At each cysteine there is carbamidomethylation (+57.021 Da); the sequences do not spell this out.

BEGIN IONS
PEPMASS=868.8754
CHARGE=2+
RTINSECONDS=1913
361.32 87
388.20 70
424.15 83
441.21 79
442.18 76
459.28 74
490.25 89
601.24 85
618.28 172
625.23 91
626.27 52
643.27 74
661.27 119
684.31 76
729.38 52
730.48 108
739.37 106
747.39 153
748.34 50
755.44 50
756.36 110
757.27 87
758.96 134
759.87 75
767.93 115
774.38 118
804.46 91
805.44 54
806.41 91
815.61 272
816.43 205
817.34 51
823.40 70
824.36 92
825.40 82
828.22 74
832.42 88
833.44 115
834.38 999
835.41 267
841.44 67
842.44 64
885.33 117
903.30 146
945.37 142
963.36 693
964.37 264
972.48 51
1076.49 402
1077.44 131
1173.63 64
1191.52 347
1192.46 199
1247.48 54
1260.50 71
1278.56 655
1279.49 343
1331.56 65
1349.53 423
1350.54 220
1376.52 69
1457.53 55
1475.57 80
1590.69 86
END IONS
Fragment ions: 361.32 -> y3 +VDK, 490.25 -> y4 +E, 618.28 -> y5 +Q, 747.39 -> y6 +E, 834.38 -> y7 +S, 963.36 -> y8 +E, 1076.49 -> y9 +L, 1191.52 -> y10 +D, 1278.56 -> y11 +S, 1349.53 -> y12 +A, 739.37 -> y13^2+ +Q, 767.93 -> y14^2+ +G, 388.20 -> b4, 459.28 -> b5 +A, 661.27 -> b7 +SD, 774.38 -> b8 +L, 903.30 -> b9 +E, 1247.48 -> b12 +SEQ, 1376.52 -> b13 +E, 1475.57 -> b14 +V, 1590.69 -> b15 +D, 601.24 -> y5-17, 729.38 -> y6-18, 945.37 -> y8-18, 1173.63 -> y10-18, 1260.50 -> y11-18, 1331.56 -> y12-18, 758.96 -> y14-18^2+, 441.21 -> b5-18, 643.27 -> b7-18, 756.36 -> b8-18, 885.33 -> b9-18, 972.48 -> b10-18, 1457.53 -> b14-18, 748.34 -> y6 13C, 835.41 -> y7 13C, 964.37 -> y8 13C, 1077.44 -> y9 13C, 1192.46 -> y10 13C, 1279.49 -> y11 13C, 1350.54 -> y12 13C
Candidate: SDGQASDLESEQEVDK [99%]
Calculated mass: 1735.7384 Da
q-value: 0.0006
Organism: Pseudomonas putida
Measured neutral mass: 1735.736 Da
Residues the ladder does not order: S1-D2

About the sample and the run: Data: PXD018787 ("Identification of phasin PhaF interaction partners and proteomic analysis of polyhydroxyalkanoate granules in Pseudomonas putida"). Species of origin: Pseudomonas putida KT2440. Conditions of this sample: strain: KT2440; material: PHA granules; medium: M63 nitrogen-limited minimal medium with 15 mM sodium octanoate; time: 24 hours; extract: sucrose gradient granule isolation. Cleavage enzyme: trypsin. Which instrument and fragmentation? LTQ Orbitrap Velos and CID. MS2 resolution: low (0.5 m/z tolerance).